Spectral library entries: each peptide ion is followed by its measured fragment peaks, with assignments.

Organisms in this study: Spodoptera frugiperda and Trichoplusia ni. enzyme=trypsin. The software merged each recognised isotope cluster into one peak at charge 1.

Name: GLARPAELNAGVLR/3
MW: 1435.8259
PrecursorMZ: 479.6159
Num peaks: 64
120.081 22
129.102 9
136.076 5
143.118 22 a2
147.113 5
158.093 3 y1-NH3
169.097 3 int PA
169.134 6
171.113 7 b2
175.119 15 y1
178.211 6
184.108 2
187.107 3
197.128 3
201.123 2
212.103 8
215.104 2
217.133 5
235.107 3
244.164 4
268.166 6
271.176 5 y2-NH3
288.204 8 y2
294.181 3
367.236 3
387.271 2 y3
397.745 2
398.253 6 b4
415.231 3
436.230 6
444.293 43 y4
469.283 3
515.330 34 y5
525.282 6
527.330 2
566.340 5 b6
591.328 2
598.348 3 y11^2+
599.295 26
612.349 8 y6-NH3
616.353 2
628.210 3
629.374 35 y6
638.368 2
640.341 2
667.391 15 a7
690.391 3
695.386 73 b7
713.338 69
724.300 4
725.434 2 y7-NH3
743.460 6
752.406 5
780.473 6 a8
793.363 17
808.468 20 b8
810.388 100
858.489 7
893.558 17
922.504 6 b9
923.520 2
957.560 28
1249.703 38 y12-NH3
1266.729 28 y12
How sure: high, 99%

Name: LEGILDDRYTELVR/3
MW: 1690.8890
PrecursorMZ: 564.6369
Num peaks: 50
143.118 2
147.113 2
155.082 1
173.129 4
175.119 3 y1
178.211 1
201.124 3
215.139 11 a2
216.098 3
227.102 2
243.134 7 b2
260.197 2
287.136 3
300.156 4 b3
300.193 3
311.171 2
314.120 1
329.183 2
340.187 5
373.281 2
385.245 1
387.271 2 y3
400.218 2
453.271 2
599.378 25
716.880 1 y12-NH3^2+
730.417 11
780.422 1 y6
801.454 21
911.503 10
912.489 6
929.516 6
936.528 5 y7
998.514 1
998.535 1
1016.546 10
1026.530 1
1051.554 18 y8
1063.501 1
1129.599 3
1149.559 2 y9-NH3
1166.583 6 y9
1176.591 2 b10
1275.646 2
1279.667 16 y10
1392.746 4 y11
1449.771 100 y12
1560.808 9 y13-H2O
1578.815 39 y13
1588.796 1
How sure: high, 99%